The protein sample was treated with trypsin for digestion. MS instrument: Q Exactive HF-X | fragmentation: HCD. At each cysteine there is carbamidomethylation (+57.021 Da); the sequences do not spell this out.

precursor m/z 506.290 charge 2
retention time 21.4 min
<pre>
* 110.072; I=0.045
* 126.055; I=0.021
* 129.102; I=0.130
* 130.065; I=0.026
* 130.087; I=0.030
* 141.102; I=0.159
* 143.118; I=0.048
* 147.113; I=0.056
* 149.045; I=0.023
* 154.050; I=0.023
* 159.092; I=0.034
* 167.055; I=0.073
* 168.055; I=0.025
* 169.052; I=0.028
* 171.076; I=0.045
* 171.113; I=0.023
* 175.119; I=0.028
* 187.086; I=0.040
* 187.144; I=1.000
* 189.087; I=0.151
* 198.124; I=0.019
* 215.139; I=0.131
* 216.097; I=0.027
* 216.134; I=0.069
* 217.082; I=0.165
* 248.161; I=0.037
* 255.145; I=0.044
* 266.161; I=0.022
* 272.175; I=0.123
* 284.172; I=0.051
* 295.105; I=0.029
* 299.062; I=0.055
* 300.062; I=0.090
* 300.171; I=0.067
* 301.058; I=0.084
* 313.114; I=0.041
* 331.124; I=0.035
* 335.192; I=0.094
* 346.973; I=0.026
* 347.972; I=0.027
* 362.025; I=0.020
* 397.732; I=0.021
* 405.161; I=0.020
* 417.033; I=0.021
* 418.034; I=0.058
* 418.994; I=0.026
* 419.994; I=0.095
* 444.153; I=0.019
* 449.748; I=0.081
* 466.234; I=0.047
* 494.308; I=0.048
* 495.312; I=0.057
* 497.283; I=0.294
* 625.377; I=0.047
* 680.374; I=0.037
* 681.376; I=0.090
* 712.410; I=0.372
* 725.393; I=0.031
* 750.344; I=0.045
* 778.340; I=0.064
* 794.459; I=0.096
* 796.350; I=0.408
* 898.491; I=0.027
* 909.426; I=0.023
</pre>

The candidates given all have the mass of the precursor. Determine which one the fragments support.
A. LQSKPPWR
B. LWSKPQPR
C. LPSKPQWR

Chosen: B (LWSKPQPR). Ion types: b and y; matched: 3 for A, 8 for B and 3 for C.

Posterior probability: 99%
Annotation: 175.119 = y_1, 272.175 = y_2, 497.283 = y_4, 625.377 = y_5, 712.410 = y_6, 898.491 = y_7, 449.748 = y_7 2+, 300.171 = b_2, 255.145 = y_2-NH3, 159.092 = imm(W)